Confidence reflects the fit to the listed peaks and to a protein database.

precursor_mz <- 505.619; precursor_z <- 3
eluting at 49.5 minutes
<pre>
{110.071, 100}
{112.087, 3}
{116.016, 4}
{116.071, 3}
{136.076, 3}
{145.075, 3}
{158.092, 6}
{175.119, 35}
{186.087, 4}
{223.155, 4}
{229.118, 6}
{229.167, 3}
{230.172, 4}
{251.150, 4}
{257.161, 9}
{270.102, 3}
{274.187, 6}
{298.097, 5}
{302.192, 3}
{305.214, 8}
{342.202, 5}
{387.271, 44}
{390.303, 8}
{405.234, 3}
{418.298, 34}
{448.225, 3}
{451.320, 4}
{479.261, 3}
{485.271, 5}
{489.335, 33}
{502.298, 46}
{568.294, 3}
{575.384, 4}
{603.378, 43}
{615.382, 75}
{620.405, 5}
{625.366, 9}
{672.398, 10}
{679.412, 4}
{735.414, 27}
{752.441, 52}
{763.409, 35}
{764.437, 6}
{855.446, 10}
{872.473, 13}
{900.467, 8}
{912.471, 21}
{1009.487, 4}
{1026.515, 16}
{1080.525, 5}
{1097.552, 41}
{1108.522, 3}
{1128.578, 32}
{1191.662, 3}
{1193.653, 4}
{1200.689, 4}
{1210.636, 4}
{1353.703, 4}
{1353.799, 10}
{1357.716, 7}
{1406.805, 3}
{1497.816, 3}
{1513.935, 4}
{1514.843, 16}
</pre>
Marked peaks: 110.071 (immonium H), 615.382 (y5), 752.441 (y6), 502.298 (y4), 387.271 (y3), 603.378 (b3), 1097.552 (y9), 175.119 (y1), 763.409 (b4), 418.298 (b1), 489.335 (b2), 1128.578 (b7), 735.414 (y6-NH3), 912.471 (y7), 1026.515 (y8), 1514.843 (parent), 872.473 (a5), 257.161 (y2-NH3), 900.467 (b5), 305.214 (cleaved tag), 390.303 (a1), 158.092 (y1-NH3), 274.187 (y2), 229.118 (int(LD)), 1080.525 (y9-NH3), 342.202 (int(LDL)), 298.097 (int(C[+57.0215]H)), 485.271 (y4-NH3), 575.384 (a3), 186.087 (int(AN)), 251.150 (int(HL)), 223.155 (int(HL-CO)), 1009.487 (y8-NH3), 270.102 (int(C[+57.0215]H-CO)), 112.087 (immonium R-NH3), 448.225 (y7-NH3 2+), 479.261 (int(HLDL))
Peptide: [+304.2071]-LANC[+57.0215]HLDLVR
P(correct): 0.99
Could also be: none in contention
Formula: C59[13C]7H112N18[15N]2O18S
Explained intensity: 86%
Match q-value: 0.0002

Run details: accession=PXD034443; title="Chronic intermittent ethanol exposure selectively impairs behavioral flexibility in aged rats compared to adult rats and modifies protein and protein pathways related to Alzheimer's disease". The material is from Rattus norvegicus. Recorded for this sample: material: hippocampus; time: aged (70 weeks old at start); tmt mix: ethanol gavage and water gavage rats; fraction: 17. Digested with trypsin. For these measurements the instrument was Q Exactive HF.